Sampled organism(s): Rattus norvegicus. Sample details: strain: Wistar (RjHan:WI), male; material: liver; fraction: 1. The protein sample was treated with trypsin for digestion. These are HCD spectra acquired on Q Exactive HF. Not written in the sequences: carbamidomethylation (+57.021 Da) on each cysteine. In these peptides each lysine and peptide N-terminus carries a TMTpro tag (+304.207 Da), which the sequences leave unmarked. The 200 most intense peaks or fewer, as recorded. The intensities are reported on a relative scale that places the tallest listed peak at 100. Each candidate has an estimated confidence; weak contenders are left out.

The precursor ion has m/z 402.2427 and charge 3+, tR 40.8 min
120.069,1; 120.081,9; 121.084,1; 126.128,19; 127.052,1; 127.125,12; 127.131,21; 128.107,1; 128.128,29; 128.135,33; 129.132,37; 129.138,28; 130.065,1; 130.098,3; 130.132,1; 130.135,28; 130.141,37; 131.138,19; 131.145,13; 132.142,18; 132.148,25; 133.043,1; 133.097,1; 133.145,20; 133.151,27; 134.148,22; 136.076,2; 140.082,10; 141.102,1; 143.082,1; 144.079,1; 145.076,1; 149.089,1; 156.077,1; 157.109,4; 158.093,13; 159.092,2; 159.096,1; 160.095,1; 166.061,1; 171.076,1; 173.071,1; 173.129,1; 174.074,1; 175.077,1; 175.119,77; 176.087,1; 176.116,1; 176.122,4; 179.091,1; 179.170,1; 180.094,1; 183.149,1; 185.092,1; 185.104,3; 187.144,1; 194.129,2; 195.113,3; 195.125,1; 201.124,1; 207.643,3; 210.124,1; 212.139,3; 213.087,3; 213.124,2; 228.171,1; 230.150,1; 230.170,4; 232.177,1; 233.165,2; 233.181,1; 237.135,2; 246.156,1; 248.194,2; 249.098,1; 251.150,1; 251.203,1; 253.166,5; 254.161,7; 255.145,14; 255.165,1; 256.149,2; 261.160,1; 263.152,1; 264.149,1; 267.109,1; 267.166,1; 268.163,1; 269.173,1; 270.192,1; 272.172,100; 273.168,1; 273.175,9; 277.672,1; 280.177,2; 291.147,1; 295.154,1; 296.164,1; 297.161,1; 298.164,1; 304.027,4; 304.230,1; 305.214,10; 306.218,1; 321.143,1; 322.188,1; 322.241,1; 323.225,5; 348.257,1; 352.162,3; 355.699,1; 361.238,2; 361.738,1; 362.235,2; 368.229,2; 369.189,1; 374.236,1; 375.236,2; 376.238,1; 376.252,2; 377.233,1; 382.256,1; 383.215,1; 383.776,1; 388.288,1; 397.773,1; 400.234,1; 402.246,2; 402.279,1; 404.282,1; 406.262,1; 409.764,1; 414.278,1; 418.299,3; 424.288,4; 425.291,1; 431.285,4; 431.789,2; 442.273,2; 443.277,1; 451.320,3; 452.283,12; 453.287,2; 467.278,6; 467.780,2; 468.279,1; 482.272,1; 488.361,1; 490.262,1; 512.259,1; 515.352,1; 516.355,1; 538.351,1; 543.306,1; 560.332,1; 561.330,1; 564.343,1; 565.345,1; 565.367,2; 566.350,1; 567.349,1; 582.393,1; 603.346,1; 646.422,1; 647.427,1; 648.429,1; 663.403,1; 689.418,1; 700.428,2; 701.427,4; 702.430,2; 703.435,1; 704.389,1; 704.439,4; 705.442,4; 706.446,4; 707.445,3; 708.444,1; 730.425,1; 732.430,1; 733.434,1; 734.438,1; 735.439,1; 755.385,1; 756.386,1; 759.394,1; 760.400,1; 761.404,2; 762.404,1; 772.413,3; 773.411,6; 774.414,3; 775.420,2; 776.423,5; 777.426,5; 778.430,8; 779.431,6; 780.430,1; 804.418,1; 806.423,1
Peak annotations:
175.119,y1 +R
272.172,y2 +P
452.283,b1 +F
565.367,b2 +I
361.238,b3++ +R
409.764,b4++ +P
467.278,b5++ +D
157.109,y1-H2O
158.093,y1-NH3
254.161,y2-H2O
255.145,y2-NH3
369.189,y3-H2O
704.439,b3-NH3
424.288,a1
185.092,internal-PD-CO
213.087,internal-PD
270.192,internal-IR
482.272,internal-IRPD
120.081,immonium F
305.214,tag ion
126.128,reporter ion
127.125,reporter ion
127.131,reporter ion
128.128,reporter ion
128.135,reporter ion
129.132,reporter ion
129.138,reporter ion
130.132,reporter ion
130.135,reporter ion
130.141,reporter ion
131.138,reporter ion
131.145,reporter ion
132.142,reporter ion
132.148,reporter ion
133.145,reporter ion
133.151,reporter ion
134.148,reporter ion
121.084,immonium F M+1
159.096,y1-NH3 M+1
176.122,y1 M+1
255.165,y2-H2O M+1
256.149,y2-NH3 M+1
273.175,y2 M+1
306.218,tag ion M+1
361.738,b3++ M+1
425.291,a1 M+1
453.287,b1 M+1
467.780,b5++ M+1
468.279,b5++ M+2
Proposed peptides:
1) FIRPDPR - probable
Formula: C49[13C]7H90N14[15N]2O13; Theoretical neutral mass: 1203.7049 Da; Precursor error: +1.2 ppm; Bonds covered: 6 of 6; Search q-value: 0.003; Measured neutral mass: 1203.706 Da; Residues the ladder does not order: none